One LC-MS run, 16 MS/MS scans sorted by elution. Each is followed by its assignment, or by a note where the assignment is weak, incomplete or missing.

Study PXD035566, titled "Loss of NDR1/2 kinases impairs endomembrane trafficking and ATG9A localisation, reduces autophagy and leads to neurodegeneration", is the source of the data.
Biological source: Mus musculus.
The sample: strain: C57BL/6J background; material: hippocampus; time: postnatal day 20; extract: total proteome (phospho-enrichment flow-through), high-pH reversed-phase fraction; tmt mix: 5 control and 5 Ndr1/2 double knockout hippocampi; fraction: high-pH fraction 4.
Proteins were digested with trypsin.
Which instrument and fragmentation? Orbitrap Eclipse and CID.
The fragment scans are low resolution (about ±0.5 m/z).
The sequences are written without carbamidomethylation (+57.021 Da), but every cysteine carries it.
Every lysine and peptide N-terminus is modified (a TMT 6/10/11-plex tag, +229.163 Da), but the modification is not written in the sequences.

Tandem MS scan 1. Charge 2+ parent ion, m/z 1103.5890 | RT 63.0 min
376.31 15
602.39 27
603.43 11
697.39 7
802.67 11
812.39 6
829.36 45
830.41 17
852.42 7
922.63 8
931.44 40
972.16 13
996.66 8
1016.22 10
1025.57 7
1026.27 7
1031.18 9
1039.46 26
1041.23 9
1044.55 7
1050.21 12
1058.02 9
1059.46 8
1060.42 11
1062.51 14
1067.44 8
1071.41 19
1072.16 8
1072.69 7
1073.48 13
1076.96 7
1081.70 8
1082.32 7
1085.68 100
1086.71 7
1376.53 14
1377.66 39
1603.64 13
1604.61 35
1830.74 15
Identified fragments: {"376.31": "y1+ +K", "602.39": "y3+ +LI", "1016.22": "y7+", "1376.53": "y10+ +VCT", "931.44": "y14++", "829.36": "b5+", "1603.64": "b12+", "697.39": "b4-NH3+", "812.39": "b5-NH3+", "1071.41": "b7-NH3+", "1060.42": "a7+", "603.43": "y3+ 13C", "830.41": "b5+ 13C"}
Plausible peptides:
- DRVNDVCTNGQDLIK picked at isotope +1 (prob. 75%)

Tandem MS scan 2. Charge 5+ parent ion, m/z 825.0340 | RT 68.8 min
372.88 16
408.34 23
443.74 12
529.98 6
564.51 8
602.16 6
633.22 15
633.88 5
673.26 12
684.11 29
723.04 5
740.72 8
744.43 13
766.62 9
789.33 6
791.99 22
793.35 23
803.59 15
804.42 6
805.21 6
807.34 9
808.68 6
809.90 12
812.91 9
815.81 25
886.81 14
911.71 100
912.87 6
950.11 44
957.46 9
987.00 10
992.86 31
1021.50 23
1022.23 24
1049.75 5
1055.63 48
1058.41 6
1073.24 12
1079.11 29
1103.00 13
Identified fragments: {"911.71": "y22+++", "950.11": "y23+++ +D", "992.86": "y24+++ +Q", "1055.63": "y26+++ +TS", "1079.11": "y27+++ +A", "744.43": "b6+", "886.81": "b8+ +AA", "529.98": "b10++ +AT", "1103.00": "y28+++ or b20-H2O++"}
Plausible peptides:
- VTTAAAAAATSQDPEQHLTELREPASGTNQRQPSK picked at isotope +1 (prob. 90%)
Formula: C167[13C]8H289N51[15N]2O61
Protein's organism: Mus musculus

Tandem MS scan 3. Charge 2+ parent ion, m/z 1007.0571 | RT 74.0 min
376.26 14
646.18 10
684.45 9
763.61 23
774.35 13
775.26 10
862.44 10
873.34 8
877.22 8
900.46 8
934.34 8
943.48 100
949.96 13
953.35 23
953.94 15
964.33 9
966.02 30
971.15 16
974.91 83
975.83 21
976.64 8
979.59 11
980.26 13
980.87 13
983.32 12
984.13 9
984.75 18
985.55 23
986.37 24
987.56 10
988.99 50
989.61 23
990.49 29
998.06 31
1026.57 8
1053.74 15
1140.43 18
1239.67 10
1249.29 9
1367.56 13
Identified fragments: {"376.26": "y1+ +K", "763.61": "y5+", "862.44": "y6+ +V", "646.18": "b4+", "774.35": "b5+ +Q", "873.34": "b6+ +V"}
Plausible peptides:
- ESTVQVNYVSNVSK picked at isotope +1 (prob. 90%)
Formula: C82[13C]8H148N20[15N]2O29
Protein's organism: Mus musculus

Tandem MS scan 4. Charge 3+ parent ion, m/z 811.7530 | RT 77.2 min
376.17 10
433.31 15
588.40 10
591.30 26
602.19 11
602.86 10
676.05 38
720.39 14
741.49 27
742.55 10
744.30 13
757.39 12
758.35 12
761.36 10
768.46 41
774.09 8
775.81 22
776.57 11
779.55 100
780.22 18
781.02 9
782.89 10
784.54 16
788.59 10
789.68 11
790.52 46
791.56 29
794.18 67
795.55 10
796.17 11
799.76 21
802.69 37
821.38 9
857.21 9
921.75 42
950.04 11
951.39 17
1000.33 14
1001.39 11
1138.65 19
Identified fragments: {"376.17": "y1+ +K", "433.31": "y2+ +G", "591.30": "y4+ +GT", "720.39": "y5+ +E", "951.39": "y7+ +CA", "602.19": "b9++", "676.05": "b10++ +F", "821.38": "b12++ +MC", "857.21": "b13++ +A", "921.75": "b14++ +E", "950.04": "b15++ +G", "1000.33": "b16++ +T", "741.49": "b11++ or y12-H2O++"}
Plausible peptides:
- GRVVYENGVFMCAEGTGK picked at isotope +1 (prob. 99%)
Formula: C100[13C]8H172N26[15N]2O31S2
Protein's organism: Mus musculus

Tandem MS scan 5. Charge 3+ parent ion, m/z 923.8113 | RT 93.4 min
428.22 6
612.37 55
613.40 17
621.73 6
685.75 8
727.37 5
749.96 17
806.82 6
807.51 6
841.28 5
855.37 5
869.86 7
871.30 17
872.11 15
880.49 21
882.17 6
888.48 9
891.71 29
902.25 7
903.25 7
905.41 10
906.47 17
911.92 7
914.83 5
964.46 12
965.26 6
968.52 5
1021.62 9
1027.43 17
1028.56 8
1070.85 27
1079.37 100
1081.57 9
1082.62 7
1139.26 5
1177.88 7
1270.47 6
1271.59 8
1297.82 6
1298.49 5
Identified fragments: {"612.37": "y5+", "727.37": "y6+ +D", "841.28": "y7+ +N", "1027.43": "y9+ +GE", "1270.47": "y11+ +NE", "855.37": "b5+", "428.22": "b5++", "968.52": "b6+ +L", "1081.57": "b7+ +I", "749.96": "b10++ +CQE", "806.82": "b11++ +N", "871.30": "b12++ +E", "964.46": "b14++ +GE", "1021.62": "b15++ +N", "1079.37": "b16++ +D", "1297.82": "b20++", "1028.56": "y9+ 13C", "1082.62": "b7+ 13C"}
Plausible peptides:
- LRNIELICQENEGENDPVLQR picked at isotope +1 (prob. 99%)
Formula: C113[13C]4H195N34[15N]O40S
Protein's organism: Mus musculus

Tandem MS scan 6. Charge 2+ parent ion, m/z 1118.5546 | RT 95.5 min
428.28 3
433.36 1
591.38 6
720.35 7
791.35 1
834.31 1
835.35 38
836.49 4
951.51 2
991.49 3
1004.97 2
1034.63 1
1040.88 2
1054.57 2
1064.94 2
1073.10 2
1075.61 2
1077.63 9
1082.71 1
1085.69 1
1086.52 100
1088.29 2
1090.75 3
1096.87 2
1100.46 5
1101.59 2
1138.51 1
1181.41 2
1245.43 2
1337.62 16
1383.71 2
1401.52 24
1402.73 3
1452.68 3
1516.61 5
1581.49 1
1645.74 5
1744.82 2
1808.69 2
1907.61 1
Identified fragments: {"791.35": "y6+", "951.51": "y7+ +C", "1401.52": "y11+", "1808.69": "y14+ +YEN[+0.9840]", "428.28": "b2+ +VV", "835.35": "b5+ +YEN[+0.9840]", "991.49": "b7+ +GV", "1138.51": "b8+ +F", "1383.71": "y11-H2O+", "836.49": "b5+ 13C"}
Plausible peptides:
- VVYEN[+0.9840]GVFM[+15.9949]CAEGTGK (prob. 95%)
Formula: C92[13C]8H156N20[15N]2O31S2
Protein's organism: Mus musculus

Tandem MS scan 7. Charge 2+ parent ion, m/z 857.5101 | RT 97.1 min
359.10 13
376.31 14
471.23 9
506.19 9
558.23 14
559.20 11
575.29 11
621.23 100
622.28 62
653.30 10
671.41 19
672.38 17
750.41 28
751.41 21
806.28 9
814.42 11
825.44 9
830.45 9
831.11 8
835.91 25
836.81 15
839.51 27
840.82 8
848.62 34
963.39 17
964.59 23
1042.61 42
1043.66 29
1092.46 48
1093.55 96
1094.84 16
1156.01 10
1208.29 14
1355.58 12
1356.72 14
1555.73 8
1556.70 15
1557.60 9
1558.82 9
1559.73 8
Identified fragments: {"376.31": "y1+ +K", "575.29": "y3+ +AQ", "1042.61": "y7+", "1355.58": "y10+ +LSL", "359.10": "b1+ +Q[+0.9840]", "558.23": "y3-NH3+", "814.42": "y5-H2O+", "848.62": "p-H2O++", "1043.66": "y7+ 13C"}
Plausible peptides:
- Q[+0.9840]LSLPLQEAQK (prob. 60%)
- QLSLPLQ[+0.9840]EAQK (prob. 20%)
- QLSLPLQEAQ[+0.9840]K (prob. 5%)
Localization is not certain.
Protein's organism: Mus musculus

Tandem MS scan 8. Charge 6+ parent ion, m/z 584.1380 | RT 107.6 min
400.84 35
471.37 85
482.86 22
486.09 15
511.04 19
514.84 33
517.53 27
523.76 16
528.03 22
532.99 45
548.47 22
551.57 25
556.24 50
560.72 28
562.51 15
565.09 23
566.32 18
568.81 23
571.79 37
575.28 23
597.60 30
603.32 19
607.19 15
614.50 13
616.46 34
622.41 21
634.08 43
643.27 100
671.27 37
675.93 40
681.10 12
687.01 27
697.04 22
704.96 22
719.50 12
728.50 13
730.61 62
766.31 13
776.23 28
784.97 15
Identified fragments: {"548.47": "y4+", "687.01": "y12++", "614.50": "b3+ +RVE", "514.84": "b7++", "643.27": "b15+++"}
Plausible peptides:
- RVEELGDLAQAHIQHLSEAAGEDDHFLIR picked at isotope +1 (prob. 80%)

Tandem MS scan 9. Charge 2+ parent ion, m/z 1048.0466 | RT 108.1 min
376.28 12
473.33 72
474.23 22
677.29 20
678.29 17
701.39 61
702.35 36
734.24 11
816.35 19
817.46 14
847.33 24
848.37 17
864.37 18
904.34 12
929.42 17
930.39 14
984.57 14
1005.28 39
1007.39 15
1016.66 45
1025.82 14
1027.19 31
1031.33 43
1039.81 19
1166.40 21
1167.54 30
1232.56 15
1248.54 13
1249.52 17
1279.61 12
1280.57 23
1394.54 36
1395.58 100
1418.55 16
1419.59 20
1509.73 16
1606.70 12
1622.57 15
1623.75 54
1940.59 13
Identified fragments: {"376.28": "y1+ +K", "473.33": "y2+ +P", "701.39": "y4+ +NN", "816.35": "y5+ +D", "929.42": "y6+ +I", "1248.54": "y8+ +W[+3.9949]E", "1418.55": "y10+ +GL", "677.29": "b4+", "734.24": "b5+ +G", "847.33": "b6+ +L", "1166.40": "b8+ +W[+3.9949]E", "1279.61": "b9+ +I", "1394.54": "b10+ +D", "1622.57": "b12+ +NN", "474.23": "y2+ 13C", "702.35": "y4+ 13C"}
Plausible peptides:
- GFNEGLW[+3.9949]EIDNNPK (prob. 90%)
Formula: C88[13C]8H145N21[15N]2O29
Protein's organism: Mus musculus

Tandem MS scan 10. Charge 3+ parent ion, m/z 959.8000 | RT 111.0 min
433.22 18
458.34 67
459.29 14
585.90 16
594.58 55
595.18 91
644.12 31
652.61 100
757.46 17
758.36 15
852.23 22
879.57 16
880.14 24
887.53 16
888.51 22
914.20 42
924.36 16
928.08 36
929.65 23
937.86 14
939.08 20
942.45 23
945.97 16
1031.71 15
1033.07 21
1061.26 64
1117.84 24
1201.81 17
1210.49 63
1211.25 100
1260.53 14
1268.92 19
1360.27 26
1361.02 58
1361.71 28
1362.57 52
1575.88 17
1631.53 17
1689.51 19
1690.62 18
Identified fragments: {"433.22": "y2+ +GK", "594.58": "y8++", "652.61": "y9++ +D", "852.23": "y13++", "1061.26": "y17++", "1117.84": "y18++ +L", "1210.49": "y19++ +W", "458.34": "b2+ +LD", "644.12": "b3+ +W", "928.08": "b6+ +LGN", "1689.51": "b13+", "888.51": "b14++ +S", "1201.81": "y19-NH3++ or y19-H2O++", "459.29": "b2+ 13C", "1690.62": "b13+ 13C"}
Plausible peptides:
- LDWLGNCSGLNDDSYGYREGK (prob. 90%)
Formula: C119[13C]8H191N31[15N]2O41S
Protein's organism: Mus musculus

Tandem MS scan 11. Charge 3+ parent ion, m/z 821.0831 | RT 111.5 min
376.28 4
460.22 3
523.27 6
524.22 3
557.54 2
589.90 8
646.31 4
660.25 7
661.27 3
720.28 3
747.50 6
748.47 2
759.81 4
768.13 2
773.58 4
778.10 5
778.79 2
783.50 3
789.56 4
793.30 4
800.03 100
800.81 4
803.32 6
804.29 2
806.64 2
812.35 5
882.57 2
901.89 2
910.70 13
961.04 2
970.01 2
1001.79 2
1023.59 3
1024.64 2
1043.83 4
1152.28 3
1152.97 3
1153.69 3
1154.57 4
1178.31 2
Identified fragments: {"376.28": "y1+ +K", "523.27": "y2+ +F", "747.50": "y4+ +SH", "910.70": "y5+ +Y", "1023.59": "y6+ +I", "1001.79": "y14++", "460.22": "b2+ +TQ[+0.9840]", "773.58": "b5+ +PTD", "589.90": "b8++ +EEM[+15.9949]", "646.31": "b9++ +L", "970.01": "b14++", "1153.69": "y7-NH3+", "524.22": "y2+ 13C", "748.47": "y4+ 13C", "1024.64": "y6+ 13C"}
Plausible peptides:
- TQ[+0.9840]PTDEEM[+15.9949]LFIYSHFK (prob. 80%)
- TQ[+0.9840]P[+15.9949]TDEEMLFIYSHFK (prob. 15%)
Localization is not certain.
Protein's organism: Mus musculus

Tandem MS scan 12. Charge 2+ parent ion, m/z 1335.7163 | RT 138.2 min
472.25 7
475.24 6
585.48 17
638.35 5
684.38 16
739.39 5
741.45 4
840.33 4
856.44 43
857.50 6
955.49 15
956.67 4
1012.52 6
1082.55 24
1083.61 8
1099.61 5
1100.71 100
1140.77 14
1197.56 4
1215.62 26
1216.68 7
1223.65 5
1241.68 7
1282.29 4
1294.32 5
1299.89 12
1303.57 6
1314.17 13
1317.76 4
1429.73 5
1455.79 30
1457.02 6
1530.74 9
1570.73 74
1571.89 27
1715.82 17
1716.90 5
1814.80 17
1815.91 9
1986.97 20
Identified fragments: -
Plausible peptides: unknown

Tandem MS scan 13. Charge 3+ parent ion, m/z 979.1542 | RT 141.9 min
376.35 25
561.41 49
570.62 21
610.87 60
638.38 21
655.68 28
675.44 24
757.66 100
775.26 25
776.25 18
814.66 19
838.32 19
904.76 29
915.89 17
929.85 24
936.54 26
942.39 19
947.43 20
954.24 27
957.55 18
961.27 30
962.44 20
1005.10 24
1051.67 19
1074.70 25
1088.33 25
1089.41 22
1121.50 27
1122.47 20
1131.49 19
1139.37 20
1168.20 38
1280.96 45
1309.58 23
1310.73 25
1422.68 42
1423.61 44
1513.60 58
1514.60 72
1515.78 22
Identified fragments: {"376.35": "y1+ +K", "638.38": "y3+ +FD", "775.26": "y4+ +H", "1513.60": "y9+", "757.66": "y9++", "942.39": "y13++", "838.32": "b5+", "1139.37": "b8+ +TLS", "1309.58": "b10+ +VA", "655.68": "b10++", "1422.68": "b11+ +L", "915.89": "b14++ +PYF", "1280.96": "b19++", "1121.50": "b8-H2O+", "1423.61": "b11+ 13C"}
Plausible peptides:
- YSNEDTLSVALPYFW[+15.9949]EHFDK (prob. 35%)

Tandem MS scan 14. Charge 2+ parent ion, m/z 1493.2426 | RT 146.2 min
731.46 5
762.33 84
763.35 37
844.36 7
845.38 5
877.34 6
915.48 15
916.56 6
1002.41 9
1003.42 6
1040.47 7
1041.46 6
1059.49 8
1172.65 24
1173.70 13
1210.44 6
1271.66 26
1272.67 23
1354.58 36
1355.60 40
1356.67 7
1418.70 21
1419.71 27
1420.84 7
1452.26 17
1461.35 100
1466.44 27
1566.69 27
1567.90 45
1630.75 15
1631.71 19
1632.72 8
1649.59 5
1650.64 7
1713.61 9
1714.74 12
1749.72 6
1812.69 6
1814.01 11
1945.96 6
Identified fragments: {"762.33": "y4+", "877.34": "y5+ +D", "1040.47": "y6+ +Y", "1210.44": "y8+ +GI", "1354.58": "y10+ +GS", "1566.69": "y12+ +PD", "1713.61": "y13+ +M[+15.9949]", "1812.69": "y14+ +V", "731.46": "b4+", "844.36": "b5+ +L", "915.48": "b6+ +A", "1002.41": "b7+ +S", "1059.49": "b8+ +G", "1172.65": "b9+ +I", "1271.66": "b10+ +V", "1418.70": "b11+ +M[+15.9949]", "1630.75": "b13+ +PD", "763.35": "y4+ 13C", "845.38": "b5+ 13C", "916.56": "b6+ 13C", "1003.42": "b7+ 13C", "1173.70": "b9+ 13C", "1272.67": "b10+ 13C"}
Plausible peptides:
- VLECLASGIVM[+15.9949]PDGSGIYDPCEK picked at isotope +1 (prob. 99%)
Formula: C123[13C]8H212N28[15N]2O42S3
Protein's organism: Mus musculus

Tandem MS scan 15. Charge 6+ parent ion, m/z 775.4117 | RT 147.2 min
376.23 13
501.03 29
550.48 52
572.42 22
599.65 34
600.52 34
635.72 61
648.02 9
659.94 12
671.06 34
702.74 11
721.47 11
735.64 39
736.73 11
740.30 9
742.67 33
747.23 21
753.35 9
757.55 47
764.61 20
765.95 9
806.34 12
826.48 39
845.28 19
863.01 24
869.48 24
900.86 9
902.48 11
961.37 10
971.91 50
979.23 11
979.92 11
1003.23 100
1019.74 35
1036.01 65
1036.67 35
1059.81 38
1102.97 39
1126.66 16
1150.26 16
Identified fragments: {"376.23": "y1+ +K", "572.42": "y3+ +PV", "806.34": "y5+ +PH", "501.03": "y7++ +GH", "550.48": "y8++ +V", "635.72": "y10++ +AV", "671.06": "y11++ +A", "735.64": "y12++ +E", "826.48": "y22+++", "869.48": "y23+++ +E", "902.48": "y24+++ +V", "971.91": "b16++", "979.23": "b25+++", "1036.01": "b27+++ +AV", "1059.81": "b28+++ +A", "1150.26": "b31+++ +EAA", "1102.97": "b29+++ or y19++"}
Plausible peptides:
- IDDM[+15.9949]LNVSGHLLSTAEVESALVEHEAVAEAAVVGHPHPVK picked at isotope +2 (prob. 80%)
- IDDMLNVSGH[+15.9949]LLSTAEVESALVEHEAVAEAAVVGHPHPVK picked at isotope +2 (prob. 5%)
Localization is not certain.

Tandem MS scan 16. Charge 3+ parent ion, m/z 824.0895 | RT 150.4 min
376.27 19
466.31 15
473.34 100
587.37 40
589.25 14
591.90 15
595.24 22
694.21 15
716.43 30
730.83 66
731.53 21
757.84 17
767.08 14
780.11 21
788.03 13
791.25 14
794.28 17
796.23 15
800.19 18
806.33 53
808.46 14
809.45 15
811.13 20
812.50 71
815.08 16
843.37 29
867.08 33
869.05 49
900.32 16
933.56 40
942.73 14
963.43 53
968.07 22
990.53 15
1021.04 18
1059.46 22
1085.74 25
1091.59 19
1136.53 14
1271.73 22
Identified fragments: {"376.27": "y1+ +K", "473.34": "y2+ +P", "587.37": "y3+ +N", "716.43": "y4+ +E", "942.73": "b14++", "730.83": "b11-H2O++", "869.05": "b13-H2O++", "933.56": "b14-H2O++", "990.53": "b15-H2O++", "812.50": "b12-H2O++ or y5-NH3+"}
Plausible peptides:
- GITWGEDTLM[+15.9949]EYLENPK (prob. 20%)
- GITW[+15.9949]GEDTLMEYLENPK (prob. 15%)
Localization is not certain.